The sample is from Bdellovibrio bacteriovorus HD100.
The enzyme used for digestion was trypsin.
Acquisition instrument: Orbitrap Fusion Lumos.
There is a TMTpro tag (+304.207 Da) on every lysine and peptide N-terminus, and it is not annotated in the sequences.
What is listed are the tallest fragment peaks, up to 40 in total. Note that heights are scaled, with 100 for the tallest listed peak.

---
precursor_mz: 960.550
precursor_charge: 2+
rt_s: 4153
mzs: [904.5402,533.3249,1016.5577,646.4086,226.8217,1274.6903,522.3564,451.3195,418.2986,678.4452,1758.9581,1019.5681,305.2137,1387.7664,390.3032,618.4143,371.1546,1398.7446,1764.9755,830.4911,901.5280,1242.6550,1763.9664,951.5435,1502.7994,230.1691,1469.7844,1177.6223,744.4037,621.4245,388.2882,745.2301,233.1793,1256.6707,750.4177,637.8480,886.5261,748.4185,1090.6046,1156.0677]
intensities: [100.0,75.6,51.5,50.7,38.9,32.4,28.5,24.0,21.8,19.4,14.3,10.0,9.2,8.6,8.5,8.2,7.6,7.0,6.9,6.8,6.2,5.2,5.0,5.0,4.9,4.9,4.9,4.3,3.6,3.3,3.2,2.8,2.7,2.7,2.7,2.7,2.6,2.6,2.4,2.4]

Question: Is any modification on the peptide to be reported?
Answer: No modification to report.

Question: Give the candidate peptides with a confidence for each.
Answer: IDLPSADPEGVAK - 0.99

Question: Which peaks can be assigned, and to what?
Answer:
y6 904.5402
b2 533.3249
b7 1016.5577
b3 646.4086
y10 1274.6903
y2 522.3564
y1 451.3195
b1 418.2986
y4 678.4452
y7 1019.5681
intact tag 305.2137
y11 1387.7664
a1 390.3032
a3 618.4143
internal PSAD 371.1546
b11 1398.7446
b5 830.4911
b6 901.5280
b9 1242.6550
parent-H2O++ 951.5435
y12 1502.7994
b12 1469.7844
y3 621.4245
y10-H2O 1256.6707
y10++ 637.8480
y6-H2O 886.5261
y8 1090.6046

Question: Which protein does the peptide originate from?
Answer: Elongation factor 4 (lepA, P60930), residues 135 to 147.